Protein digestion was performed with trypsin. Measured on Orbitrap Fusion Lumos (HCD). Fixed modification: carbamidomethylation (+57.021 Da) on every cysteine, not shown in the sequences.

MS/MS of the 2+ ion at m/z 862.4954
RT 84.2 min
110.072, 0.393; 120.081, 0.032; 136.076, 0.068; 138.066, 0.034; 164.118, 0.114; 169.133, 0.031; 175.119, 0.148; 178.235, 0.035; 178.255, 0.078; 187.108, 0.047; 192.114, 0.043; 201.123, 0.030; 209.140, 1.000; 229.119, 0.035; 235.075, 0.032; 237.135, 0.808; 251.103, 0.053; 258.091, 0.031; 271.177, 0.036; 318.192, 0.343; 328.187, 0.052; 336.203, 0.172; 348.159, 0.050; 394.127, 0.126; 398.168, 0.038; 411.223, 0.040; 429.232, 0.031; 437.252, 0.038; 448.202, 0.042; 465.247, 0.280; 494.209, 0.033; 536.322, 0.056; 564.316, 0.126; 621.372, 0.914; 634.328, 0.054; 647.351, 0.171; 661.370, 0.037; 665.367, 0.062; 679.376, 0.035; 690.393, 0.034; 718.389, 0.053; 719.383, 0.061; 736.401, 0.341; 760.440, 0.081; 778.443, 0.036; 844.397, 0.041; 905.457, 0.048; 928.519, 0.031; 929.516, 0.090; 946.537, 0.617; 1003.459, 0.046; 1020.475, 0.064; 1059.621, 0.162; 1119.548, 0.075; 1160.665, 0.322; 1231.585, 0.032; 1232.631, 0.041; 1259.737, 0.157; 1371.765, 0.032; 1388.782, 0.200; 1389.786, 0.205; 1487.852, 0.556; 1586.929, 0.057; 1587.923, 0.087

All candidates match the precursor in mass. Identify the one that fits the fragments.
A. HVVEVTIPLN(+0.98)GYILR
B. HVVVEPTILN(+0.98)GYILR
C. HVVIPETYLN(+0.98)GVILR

HVVEVTIPLN(+0.98)GYILR, listed as A.

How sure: 0.99
Peak annotations:
  110.072 imm. H
  136.076 imm. Y
  175.119 y1
  201.123 internal VT
  209.140 a2
  229.119 internal VE
  237.135 b2
  271.177 y2-NH3
  318.192 b3-H2O
  328.187 internal VVE
  336.203 b3
  429.232 internal VEVT
  437.252 a4
  465.247 b4
  536.322 a5
  564.316 b5
  621.372 y5
  647.351 b6-H2O
  665.367 b6
  736.401 y6
  760.440 b7-H2O
  778.443 b7
  929.516 y8-NH3
  946.537 y8
  1059.621 y9
  1160.665 y10
  1259.737 y11
  1371.765 y12-NH3
  1388.782 y12
  1389.786 y12 iso1
  1487.852 y13
  1586.929 y14
  1587.923 y14 iso1